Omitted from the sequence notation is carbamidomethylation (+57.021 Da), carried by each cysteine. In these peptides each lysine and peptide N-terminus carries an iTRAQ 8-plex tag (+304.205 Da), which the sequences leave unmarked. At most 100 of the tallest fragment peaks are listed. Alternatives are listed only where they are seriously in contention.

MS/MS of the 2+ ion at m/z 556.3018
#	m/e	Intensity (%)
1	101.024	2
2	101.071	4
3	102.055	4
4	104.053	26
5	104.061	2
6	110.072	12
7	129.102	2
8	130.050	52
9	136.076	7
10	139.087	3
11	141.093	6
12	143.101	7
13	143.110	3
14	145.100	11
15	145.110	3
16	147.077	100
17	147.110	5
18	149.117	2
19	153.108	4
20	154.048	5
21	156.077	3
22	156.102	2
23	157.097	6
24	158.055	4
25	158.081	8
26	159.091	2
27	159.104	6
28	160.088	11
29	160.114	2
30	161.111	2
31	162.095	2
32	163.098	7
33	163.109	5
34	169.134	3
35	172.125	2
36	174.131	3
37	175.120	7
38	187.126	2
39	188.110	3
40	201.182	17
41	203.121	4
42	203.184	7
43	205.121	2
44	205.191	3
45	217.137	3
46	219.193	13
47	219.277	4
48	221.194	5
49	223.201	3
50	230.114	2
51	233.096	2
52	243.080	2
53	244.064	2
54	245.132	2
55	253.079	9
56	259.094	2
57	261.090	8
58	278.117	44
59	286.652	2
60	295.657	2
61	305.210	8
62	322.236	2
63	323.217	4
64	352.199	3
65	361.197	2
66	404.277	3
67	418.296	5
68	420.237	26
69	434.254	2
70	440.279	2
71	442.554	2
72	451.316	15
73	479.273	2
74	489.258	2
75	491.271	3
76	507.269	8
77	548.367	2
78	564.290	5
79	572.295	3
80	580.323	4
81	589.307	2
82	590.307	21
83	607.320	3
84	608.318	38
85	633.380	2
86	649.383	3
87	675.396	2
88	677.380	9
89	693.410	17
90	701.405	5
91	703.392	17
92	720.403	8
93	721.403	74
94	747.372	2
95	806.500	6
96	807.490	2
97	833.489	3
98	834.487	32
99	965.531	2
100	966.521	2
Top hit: DSTLIMQ
Posterior probability: 98%
Could also be: n/a
Modified residues: only the fixed ones; Elemental formula: C40[13C]7H82N11[15N]O16S; Mass error: -0.6 ppm; Explained intensity: 59%
Fragment matches: Imm-Q = 101.071; Imm-M = 104.053; y1-17 = 130.050; y1 = 147.077; int IM-28 = 217.137; int IM = 245.132; y2-17 = 261.090; y2 = 278.117; whole tag = 305.210; b1 = 420.237; a2 = 479.273; b2-18 = 489.258; b2 = 507.269; a3 = 580.323; b3-18 = 590.307; b3 = 608.318; a4 = 693.410; b4-18 = 703.392; b4 = 721.403; b5 = 834.487; b6 = 965.531

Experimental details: This sample is of Penaeus vannamei origin. Sample details: material: hepatopancreas; treatment: white spot syndrome virus infection; time: 12 h post infection. Digestion enzyme: trypsin. Mass spectrometer used: Q Exactive HF.